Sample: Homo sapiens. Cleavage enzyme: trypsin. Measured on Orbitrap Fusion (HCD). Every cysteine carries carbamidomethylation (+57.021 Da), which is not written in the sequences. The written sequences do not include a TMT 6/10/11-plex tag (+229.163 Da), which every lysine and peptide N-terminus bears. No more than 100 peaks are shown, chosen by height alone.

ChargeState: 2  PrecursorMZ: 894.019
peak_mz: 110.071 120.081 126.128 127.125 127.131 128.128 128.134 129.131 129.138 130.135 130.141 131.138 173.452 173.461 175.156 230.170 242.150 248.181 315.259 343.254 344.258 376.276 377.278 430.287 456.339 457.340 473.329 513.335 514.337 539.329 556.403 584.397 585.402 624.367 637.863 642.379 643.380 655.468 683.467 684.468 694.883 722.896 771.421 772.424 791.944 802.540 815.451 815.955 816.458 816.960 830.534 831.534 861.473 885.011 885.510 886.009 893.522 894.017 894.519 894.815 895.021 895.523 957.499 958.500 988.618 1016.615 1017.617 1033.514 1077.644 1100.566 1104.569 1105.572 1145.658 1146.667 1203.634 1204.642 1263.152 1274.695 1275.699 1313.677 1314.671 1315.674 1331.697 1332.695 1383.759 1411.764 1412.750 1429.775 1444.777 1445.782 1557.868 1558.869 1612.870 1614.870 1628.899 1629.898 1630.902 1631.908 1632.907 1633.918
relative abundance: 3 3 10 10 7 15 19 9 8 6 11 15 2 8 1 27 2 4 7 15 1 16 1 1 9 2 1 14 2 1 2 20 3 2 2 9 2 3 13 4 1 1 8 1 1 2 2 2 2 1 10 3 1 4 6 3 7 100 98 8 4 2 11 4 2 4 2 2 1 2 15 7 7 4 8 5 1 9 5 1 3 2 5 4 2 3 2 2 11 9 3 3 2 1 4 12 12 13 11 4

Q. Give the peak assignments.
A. {"110.071": "imm H", "120.081": "imm F", "126.128": "tag reporter", "127.125": "tag reporter", "127.131": "tag reporter", "128.128": "tag reporter", "128.134": "tag reporter", "129.131": "tag reporter", "129.138": "tag reporter", "130.135": "tag reporter", "130.141": "tag reporter", "131.138": "tag reporter", "230.170": "intact tag", "242.150": "LQ internal", "315.259": "a1", "343.254": "b1", "344.258": "b1+i", "376.276": "y1", "377.278": "y1+i", "456.339": "b2", "457.340": "b2+i", "513.335": "y2", "514.337": "y2+i", "556.403": "a3", "584.397": "b3", "585.402": "b3+i", "624.367": "y3-18", "642.379": "y3", "643.380": "y3+i", "655.468": "a4", "683.467": "b4", "684.468": "b4+i", "722.896": "y9^2", "771.421": "y4", "772.424": "y4+i", "802.540": "a5", "830.534": "b5", "831.534": "b5+i", "885.011": "precursor-18^2", "885.510": "precursor-17^2", "886.009": "precursor-17^2+i", "894.017": "precursor^2", "894.519": "precursor^2+i", "895.021": "precursor^2+2i", "895.523": "precursor^2+3i", "957.499": "y5", "958.500": "y5+i", "988.618": "a6", "1016.615": "b6", "1017.617": "b6+i", "1104.569": "y6", "1105.572": "y6+i", "1145.658": "b7", "1146.667": "b7+i", "1203.634": "y7", "1204.642": "y7+i", "1274.695": "b8", "1275.699": "b8+i", "1313.677": "y8-18", "1314.671": "y8-17", "1315.674": "y8-17+i", "1331.697": "y8", "1332.695": "y8+i", "1383.759": "a9", "1411.764": "b9", "1444.777": "y9", "1445.782": "y9+i"}

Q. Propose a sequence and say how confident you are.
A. ILQVFWEEHK, high

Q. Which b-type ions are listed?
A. b1, b2, b3, b4, b5, b6, b7, b8 and b9.

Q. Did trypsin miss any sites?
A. Count: 0.

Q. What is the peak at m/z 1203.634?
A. The ion at m/z 1203.634 is y7, corresponding to the last 7 residues (VFWEEHK), charge 1+.

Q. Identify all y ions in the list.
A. y1, y2, y3, y4, y5, y6, y7, y8 and y9.